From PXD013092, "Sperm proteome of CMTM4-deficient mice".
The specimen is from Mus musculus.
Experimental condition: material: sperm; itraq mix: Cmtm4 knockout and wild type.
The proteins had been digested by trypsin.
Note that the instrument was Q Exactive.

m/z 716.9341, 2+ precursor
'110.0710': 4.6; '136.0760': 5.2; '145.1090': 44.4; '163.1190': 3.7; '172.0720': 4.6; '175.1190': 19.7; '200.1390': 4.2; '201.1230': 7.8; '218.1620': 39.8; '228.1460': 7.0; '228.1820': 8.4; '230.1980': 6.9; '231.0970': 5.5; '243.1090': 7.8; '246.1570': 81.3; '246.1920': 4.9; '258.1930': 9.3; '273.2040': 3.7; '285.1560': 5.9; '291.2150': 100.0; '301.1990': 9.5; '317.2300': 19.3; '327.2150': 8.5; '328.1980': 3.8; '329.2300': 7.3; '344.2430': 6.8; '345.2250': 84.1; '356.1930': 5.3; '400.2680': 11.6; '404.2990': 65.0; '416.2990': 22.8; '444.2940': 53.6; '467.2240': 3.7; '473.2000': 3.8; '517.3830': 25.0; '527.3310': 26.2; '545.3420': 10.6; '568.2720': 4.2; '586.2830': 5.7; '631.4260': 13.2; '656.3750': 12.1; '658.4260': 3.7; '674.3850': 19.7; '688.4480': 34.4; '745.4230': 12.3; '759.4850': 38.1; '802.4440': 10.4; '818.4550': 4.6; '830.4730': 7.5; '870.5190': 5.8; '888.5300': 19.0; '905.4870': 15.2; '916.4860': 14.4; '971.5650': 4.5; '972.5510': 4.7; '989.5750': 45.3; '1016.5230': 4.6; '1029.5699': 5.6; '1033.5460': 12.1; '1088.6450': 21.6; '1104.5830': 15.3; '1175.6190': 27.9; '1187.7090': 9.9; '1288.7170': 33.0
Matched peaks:
tag ion	145.11
GN internal	172.07
VT internal	201.12
a1	218.16
TE internal	231.10
AGN internal	243.11
b1	246.16
y1-H2O	273.20
GNL internal	285.16
y1	291.22
a2	317.23
b2-H2O	327.22
b2	345.23
AGNL internal	356.19
y2	404.30
a3	416.30
b3	444.29
y3	517.38
b4-H2O	527.33
b4	545.34
y4	631.43
b5-H2O	656.38
b5	674.39
y5	688.45
b6	745.42
y6	759.49
b7	802.44
y7-H2O	870.52
y7	888.53
b8	916.49
y8-H2O	971.57
y8-NH3	972.55
y8	989.58
b9	1029.57
y9	1088.65
y10	1187.71
Interpretation: [+144.1021]-TVVTEAGNLLK[+144.1021]
Assignment confidence: secure
Cleavages seen: 10 of 10
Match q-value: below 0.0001
Measured neutral mass: 1431.854 Da